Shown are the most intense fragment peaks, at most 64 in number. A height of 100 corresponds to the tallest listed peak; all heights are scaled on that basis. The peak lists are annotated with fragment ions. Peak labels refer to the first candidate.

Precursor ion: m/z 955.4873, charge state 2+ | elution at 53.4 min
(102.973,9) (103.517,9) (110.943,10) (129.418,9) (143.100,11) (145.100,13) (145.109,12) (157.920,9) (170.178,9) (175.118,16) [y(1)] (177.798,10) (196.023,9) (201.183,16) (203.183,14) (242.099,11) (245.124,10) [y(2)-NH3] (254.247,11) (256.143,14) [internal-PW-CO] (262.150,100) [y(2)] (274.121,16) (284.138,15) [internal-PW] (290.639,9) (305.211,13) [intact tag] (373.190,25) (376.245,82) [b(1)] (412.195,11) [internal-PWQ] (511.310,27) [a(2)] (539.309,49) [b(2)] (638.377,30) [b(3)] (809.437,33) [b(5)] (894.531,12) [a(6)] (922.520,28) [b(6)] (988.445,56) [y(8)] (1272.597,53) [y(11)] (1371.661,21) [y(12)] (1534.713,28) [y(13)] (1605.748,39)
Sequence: [iTRAQ8plex]-AYVGNLPWQAEDSR (prob. 99%)
Modifications: an iTRAQ 8-plex tag on the N-terminus
Cleavages seen: 7 of 13
Observed mass: 1908.960 Da
Residues the ladder does not order: G4-N5, P7-D12

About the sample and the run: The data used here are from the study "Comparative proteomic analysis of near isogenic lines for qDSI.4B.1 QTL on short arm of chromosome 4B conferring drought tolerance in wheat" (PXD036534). The sample was sourced from Triticum aestivum. Flag leaf protein extracted in SDS buffer, chloroform/methanol precipitated, trypsin digested, reduced/alkylated (TCEP/MMTS), iTRAQ 8-plex labelled and pooled; high-pH C18 fractionation into 12 fractions; nanoLC C18 on Q Exactive HF, data-dependent MS/MS. Recorded for this sample: strain: near-isogenic line pair qDSI.4B.1-8; material: flag leaf; time: 7 days after anthesis; fraction: 8. Protein cleavage by trypsin. The measurements were made on Q Exactive HF.